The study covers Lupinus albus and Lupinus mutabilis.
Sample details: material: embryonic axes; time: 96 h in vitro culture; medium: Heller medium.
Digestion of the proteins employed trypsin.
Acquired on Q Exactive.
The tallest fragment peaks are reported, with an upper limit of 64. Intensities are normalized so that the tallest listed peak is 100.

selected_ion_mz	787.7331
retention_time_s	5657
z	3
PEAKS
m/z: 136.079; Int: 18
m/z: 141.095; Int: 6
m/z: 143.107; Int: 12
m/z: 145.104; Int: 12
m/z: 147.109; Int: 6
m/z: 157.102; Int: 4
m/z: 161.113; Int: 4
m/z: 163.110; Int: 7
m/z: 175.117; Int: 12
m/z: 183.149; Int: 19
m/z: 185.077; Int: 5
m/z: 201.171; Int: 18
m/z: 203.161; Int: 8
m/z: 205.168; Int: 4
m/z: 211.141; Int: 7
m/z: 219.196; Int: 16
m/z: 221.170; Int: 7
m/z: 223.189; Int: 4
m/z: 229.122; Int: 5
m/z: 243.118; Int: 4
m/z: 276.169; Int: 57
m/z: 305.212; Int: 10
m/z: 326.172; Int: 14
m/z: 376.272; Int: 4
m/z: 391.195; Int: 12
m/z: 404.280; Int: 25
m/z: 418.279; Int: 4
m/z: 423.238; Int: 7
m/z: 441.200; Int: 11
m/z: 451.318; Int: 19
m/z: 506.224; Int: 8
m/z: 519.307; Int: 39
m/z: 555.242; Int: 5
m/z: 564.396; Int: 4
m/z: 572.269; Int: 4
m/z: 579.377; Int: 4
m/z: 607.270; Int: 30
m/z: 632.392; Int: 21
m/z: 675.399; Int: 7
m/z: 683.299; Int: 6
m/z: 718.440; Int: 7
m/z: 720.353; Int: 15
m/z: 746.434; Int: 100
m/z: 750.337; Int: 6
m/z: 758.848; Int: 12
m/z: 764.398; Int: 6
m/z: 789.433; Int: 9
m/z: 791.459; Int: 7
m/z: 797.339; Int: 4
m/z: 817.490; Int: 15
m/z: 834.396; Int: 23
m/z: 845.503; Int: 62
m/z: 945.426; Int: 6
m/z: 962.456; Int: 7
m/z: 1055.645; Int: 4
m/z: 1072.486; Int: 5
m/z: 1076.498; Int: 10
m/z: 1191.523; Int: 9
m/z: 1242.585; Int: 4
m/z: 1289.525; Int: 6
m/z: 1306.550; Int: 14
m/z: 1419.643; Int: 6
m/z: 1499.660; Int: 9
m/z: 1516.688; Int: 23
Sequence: (+304.21)-VDLNVPLDDNQNITDDTR, probability 0.99
Mods: an iTRAQ 8-plex tag on the N-terminus | Calculated mass: 2360.1763 Da | Bonds covered: 17 of 17 | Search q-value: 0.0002 | Observed mass: 2360.177 Da
Fragment annotation: 175.117 -> y1, 276.169 -> y2, 305.212 -> whole tag, 326.172 -> internal PLD, 391.195 -> y3, 404.280 -> b1, 441.200 -> internal PLDD, 506.224 -> y4, 519.307 -> b2, 555.242 -> internal PLDDN, 607.270 -> y5, 632.392 -> b3, 683.299 -> internal PLDDNQ, 718.440 -> a4, 720.353 -> y6, 746.434 -> b4, 750.337 -> y13-NH3++, 758.848 -> y13++, 834.396 -> y7, 845.503 -> b5, 945.426 -> y8-NH3, 962.456 -> y8, 1055.645 -> b7, 1076.498 -> y9, 1191.523 -> y10, 1289.525 -> y11-NH3, 1306.550 -> y11, 1419.643 -> y12, 1499.660 -> y13-NH3, 1516.688 -> y13